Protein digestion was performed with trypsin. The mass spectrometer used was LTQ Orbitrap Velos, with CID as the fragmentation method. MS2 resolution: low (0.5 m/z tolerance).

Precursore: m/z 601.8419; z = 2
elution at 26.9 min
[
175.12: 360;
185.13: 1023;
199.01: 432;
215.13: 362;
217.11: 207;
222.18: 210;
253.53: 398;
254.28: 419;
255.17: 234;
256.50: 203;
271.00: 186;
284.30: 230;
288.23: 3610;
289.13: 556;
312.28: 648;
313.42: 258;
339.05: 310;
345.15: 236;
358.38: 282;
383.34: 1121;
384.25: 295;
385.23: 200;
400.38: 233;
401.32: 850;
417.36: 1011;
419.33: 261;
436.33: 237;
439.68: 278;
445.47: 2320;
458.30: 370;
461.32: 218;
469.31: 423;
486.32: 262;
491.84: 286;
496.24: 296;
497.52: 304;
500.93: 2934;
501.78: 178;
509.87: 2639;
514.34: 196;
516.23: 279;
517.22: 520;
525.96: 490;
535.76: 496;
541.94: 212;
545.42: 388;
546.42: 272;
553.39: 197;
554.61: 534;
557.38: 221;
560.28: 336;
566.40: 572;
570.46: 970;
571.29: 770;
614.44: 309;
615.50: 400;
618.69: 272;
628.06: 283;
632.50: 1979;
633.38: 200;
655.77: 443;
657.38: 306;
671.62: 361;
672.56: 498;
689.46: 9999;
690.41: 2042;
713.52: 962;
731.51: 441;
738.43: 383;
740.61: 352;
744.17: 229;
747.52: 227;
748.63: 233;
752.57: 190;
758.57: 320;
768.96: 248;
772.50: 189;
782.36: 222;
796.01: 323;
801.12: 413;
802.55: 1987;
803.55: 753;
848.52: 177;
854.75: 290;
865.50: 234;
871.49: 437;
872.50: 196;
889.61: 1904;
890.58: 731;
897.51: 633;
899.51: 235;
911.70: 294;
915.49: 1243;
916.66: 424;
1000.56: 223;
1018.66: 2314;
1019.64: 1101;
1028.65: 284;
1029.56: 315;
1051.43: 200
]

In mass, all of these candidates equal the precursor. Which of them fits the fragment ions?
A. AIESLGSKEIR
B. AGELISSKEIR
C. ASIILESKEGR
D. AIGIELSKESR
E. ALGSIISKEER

It is A, AIESLGSKEIR.

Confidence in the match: 0.99
Fragment ions:
mz,ion
175.12,y1
185.13,b2
288.23,y2
383.34,b4-H2O
384.25,b4-H2O M+1
401.32,b4
417.36,y3
445.47,y8++
500.93,y9-H2O++
509.87,y9++
514.34,b5
545.42,y4
553.39,b6-H2O
614.44,y5-H2O
632.50,y5
633.38,y5 M+1
689.46,y6
690.41,y6 M+1
802.55,y7
803.55,y7 M+1
889.61,y8
890.58,y8 M+1
897.51,b9-H2O
915.49,b9
916.66,b9 M+1
1018.66,y9
1019.64,y9 M+1
1028.65,b10